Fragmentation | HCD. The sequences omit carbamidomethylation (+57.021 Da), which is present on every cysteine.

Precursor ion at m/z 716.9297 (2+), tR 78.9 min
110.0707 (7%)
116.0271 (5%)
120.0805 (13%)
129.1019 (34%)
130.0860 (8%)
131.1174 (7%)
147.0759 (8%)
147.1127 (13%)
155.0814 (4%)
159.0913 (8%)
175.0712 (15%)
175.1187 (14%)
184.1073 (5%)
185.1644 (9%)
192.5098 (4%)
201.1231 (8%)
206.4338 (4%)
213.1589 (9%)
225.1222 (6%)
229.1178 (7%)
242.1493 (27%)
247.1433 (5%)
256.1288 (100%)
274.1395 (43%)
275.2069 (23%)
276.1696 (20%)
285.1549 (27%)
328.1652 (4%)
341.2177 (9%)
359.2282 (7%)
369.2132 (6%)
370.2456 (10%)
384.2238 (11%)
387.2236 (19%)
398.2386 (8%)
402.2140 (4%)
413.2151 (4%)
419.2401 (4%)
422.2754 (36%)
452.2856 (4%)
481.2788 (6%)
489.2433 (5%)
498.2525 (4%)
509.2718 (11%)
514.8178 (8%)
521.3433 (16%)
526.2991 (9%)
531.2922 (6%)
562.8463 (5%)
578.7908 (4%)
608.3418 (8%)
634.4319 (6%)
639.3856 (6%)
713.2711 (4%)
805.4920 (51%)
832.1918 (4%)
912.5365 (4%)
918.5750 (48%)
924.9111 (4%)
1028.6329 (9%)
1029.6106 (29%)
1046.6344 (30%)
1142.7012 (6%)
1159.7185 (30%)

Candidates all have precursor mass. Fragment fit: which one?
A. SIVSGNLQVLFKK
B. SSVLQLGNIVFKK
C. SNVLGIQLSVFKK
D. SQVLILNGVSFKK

The answer is B. b and y ions with a match: 7 for A, 12 for B, 4 for C and 3 for D.

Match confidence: near certain
Explained peaks: 147.11 (y1), 275.21 (y2), 422.28 (y3), 521.34 (y4), 634.43 (y5), 805.49 (y7), 918.58 (y8), 1046.63 (y9), 1159.72 (y10), 175.07 (b2), 274.14 (b3), 387.22 (b4), 129.10 (y1-18), 130.09 (y1-17), 1029.61 (y9-17), 1142.70 (y10-17), 256.13 (b3-18), 369.21 (b4-18), 498.25 (b5-17), 147.08 (a2), 359.23 (a4), 185.16 (VL-28 internal), 213.16 (VL internal), 242.15 (LQ internal), 247.14 (VF internal), 276.17 (FK internal), 285.15 (LGN internal), 341.22 (VLQ internal), 384.22 (GNIV internal), 398.24 (LGNI internal), 413.22 (QLGN internal), 120.08 (immonium F)